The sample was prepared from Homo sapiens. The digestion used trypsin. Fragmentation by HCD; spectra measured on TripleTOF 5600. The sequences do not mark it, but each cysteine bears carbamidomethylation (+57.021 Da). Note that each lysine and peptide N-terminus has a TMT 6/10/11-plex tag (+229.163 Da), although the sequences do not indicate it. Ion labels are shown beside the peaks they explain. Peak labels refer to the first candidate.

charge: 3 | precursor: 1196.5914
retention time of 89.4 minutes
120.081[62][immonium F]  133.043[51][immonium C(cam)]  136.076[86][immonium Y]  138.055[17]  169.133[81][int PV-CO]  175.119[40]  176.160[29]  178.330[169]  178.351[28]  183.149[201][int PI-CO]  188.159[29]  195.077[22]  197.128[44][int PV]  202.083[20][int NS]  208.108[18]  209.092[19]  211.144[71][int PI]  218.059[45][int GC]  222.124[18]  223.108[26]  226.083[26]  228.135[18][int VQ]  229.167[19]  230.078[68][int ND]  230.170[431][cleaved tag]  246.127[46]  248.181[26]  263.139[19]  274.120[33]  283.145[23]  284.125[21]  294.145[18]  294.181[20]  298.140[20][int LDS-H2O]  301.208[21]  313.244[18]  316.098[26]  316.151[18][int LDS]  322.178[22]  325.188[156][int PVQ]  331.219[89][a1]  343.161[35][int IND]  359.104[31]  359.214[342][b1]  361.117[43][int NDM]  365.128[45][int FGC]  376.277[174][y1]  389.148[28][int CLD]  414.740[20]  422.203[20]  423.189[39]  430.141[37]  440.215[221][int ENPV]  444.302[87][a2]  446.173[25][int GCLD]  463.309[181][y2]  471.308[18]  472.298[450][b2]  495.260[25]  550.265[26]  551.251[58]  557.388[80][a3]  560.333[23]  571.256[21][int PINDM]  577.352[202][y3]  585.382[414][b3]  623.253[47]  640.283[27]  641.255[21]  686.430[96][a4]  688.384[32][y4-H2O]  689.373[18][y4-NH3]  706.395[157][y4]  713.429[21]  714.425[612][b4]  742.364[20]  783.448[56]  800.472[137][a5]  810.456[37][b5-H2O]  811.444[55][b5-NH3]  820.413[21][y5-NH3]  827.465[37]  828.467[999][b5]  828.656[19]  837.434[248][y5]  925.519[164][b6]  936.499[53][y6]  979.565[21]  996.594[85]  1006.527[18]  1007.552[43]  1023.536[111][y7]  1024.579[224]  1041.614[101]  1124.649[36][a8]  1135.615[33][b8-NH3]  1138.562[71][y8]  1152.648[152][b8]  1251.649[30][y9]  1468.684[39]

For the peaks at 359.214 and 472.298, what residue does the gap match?
Spacing 113.084 -> leucine or isoleucine (L/I), residue mass 113.084.

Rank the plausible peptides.
ELLENPVQPINDMSYFGCLDSVMENSK (99%)

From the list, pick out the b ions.
b1, b2, b3, b4, b5, b6 and b8.